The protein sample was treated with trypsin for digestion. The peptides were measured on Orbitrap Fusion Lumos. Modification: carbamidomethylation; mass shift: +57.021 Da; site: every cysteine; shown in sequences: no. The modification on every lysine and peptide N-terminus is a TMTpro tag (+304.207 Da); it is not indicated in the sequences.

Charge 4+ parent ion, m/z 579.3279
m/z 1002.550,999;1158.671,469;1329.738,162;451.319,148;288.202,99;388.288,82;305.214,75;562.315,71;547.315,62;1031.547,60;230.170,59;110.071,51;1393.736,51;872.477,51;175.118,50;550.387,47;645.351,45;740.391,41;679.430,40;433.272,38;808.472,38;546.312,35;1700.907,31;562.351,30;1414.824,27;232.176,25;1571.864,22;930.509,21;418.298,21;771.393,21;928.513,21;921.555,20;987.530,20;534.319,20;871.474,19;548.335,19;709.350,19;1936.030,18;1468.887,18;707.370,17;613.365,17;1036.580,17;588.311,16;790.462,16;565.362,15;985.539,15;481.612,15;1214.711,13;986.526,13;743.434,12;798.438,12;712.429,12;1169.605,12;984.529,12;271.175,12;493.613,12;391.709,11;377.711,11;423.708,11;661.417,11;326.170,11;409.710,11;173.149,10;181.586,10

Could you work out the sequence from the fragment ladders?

The precursor at m/z 579.3279 with charge 4+ has a neutral mass of 2313.282 Da.

y ladder as read from the C-terminus, with water plus a proton (19.018) as the base:
y1 451.319: +432.301 = K(+304.21)
y2 550.387: +99.068 = V
y3 679.430: +129.043 = E
y4 808.472: +129.042 = E
y5 921.555: +113.083 = L/I
y6 1036.580: +115.025 = D
y7 1468.887: +432.307 = K(+304.21)
Going from the last y ion to the whole peptide (MH+): 845.40 = an unassigned stretch

b series, read from the N-terminus, beginning at a proton (1.007):
b1 433.272: +432.265 = Q with the terminal +304.21
b2 562.315: +129.043 = E
b3 709.350: +147.035 = M(+15.99)
b(n) 1393.736: +684.386 = an unassigned stretch

Between the cleavages of b 709.350 and y 1468.887, by the precursor mass: 137.06 = H

The spectrum is assigned to QEM[+15.9949]HKDLEEVK, calculated mass 2313.282 Da. Note that the steps do not separate L from I.

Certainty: 99%
Explained peaks: 110.07 (Imm-H), 305.21 (whole tag), 423.71 (b4^2), 433.27 (b1), 451.32 (y1), 534.32 (a2), 550.39 (y2), 562.32 (b2), 645.35 (b3-64), 661.42 (y3-18), 679.43 (y3), 709.35 (b3), 790.46 (y4-18), 808.47 (y4), 921.56 (y5), 1036.58 (y6), 1214.71 (b5-64), 1329.74 (b6-64), 1393.74 (b6), 1468.89 (y7), 1571.86 (b8-64), 1700.91 (b9-64)